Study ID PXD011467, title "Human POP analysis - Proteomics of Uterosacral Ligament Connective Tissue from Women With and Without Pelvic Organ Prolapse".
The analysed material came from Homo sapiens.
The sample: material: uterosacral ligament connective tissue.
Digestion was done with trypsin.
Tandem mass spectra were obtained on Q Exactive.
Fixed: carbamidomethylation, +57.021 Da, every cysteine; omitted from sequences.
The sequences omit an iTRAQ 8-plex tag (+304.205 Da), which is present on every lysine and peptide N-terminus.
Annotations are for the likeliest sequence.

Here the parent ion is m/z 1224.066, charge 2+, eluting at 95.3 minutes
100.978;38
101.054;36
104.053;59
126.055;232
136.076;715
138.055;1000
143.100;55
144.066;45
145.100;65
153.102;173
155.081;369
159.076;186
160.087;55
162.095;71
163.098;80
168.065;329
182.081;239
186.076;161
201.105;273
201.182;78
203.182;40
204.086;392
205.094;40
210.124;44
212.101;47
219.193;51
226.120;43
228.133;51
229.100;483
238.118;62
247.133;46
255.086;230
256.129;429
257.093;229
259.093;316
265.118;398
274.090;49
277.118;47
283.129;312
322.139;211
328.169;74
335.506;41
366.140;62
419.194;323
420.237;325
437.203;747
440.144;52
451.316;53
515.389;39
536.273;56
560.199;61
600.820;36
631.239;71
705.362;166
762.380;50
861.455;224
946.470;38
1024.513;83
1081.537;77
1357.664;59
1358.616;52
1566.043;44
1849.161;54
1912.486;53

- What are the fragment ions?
  182.081 y1
283.129 y2
437.203 y4
536.273 y5
420.237 b1
705.362 b4
762.380 b5
861.455 b6
1024.513 b7
1081.537 b8
1357.664 b10
265.118 y2-H2O
322.139 y3-H2O
419.194 y4-H2O
238.118 int(PGT-H2O)
256.129 int(PGT)
328.169 int(PMV)
104.053 Imm-M
136.076 Imm-Y

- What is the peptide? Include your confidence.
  {"DLGDGVYGFEYYPMVPGTY": 0.99}

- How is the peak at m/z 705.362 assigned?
  m/z 705.362 is identified as b4, representing the first 4 residues (DLGD), charge 1+.

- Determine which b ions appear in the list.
  b1, b4, b5, b6, b7, b8 and b10.

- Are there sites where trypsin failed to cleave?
  None present.